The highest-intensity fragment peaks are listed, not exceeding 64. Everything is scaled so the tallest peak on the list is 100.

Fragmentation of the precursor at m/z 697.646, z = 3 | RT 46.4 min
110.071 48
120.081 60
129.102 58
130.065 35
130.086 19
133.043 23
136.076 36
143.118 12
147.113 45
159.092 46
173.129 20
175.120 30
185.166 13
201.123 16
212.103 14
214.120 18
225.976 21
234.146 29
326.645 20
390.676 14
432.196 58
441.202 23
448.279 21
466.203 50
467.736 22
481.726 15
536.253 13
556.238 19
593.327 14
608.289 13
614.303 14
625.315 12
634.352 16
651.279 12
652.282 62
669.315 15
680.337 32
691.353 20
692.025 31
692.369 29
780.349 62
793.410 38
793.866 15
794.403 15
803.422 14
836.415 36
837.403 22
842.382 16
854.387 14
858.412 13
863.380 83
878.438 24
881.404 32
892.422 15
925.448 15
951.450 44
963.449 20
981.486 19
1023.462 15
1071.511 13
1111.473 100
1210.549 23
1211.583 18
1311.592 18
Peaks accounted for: 147.113 (y1 +K), 234.146 (y2 +S), 448.279 (y4 +TL), 634.352 (y5 +W), 836.415 (y7 +SD), 951.450 (y8 +D), 1111.473 (y9 +C[Carbamidomethyl]), 556.238 (y9^2), 1210.549 (y10 +V), 1311.592 (y11 +T), 466.203 (b4), 652.282 (b5 +W), 326.645 (b5^2), 780.349 (b6 +Q), 390.676 (b6^2), 881.404 (b7 +T), 441.202 (b7^2), 129.102 (y1-H2O), 130.086 (y1-NH3), 854.387 (y14-NH3^2), 863.380 (b7-H2O), 432.196 (b7-H2O^2), 963.449 (b8-NH3), 481.726 (b8-H2O^2), 173.129 (internal-TV-CO), 201.123 (internal-TV), 110.071 (imm. H), 133.043 (imm. C(cam)), 159.092 (imm. W)
Match: H[Carbamidomethyl]GDVWQTVC[Carbamidomethyl]DSDWTLSK (confidence 30%) or [Carbamidomethyl]-HGDVWQTVC[Carbamidomethyl]DSDWTLSK (confidence 30%)
Precursor neutral mass: 2089.916 Da

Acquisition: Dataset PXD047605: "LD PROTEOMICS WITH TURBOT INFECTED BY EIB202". The origin of the sample is Scophthalmus maximus. Liver homogenised in sucrose buffer, lipid droplets purified by ultracentrifugation and washing, proteins extracted; 4D label-free LC-MS/MS on Q Exactive HF. Conditions of this sample: material: liver lipid droplets; time: 48 hours post-injection; treatment: PBS injection (control). Protease used: trypsin. Instrument: Q Exactive HF (fragmentation by HCD).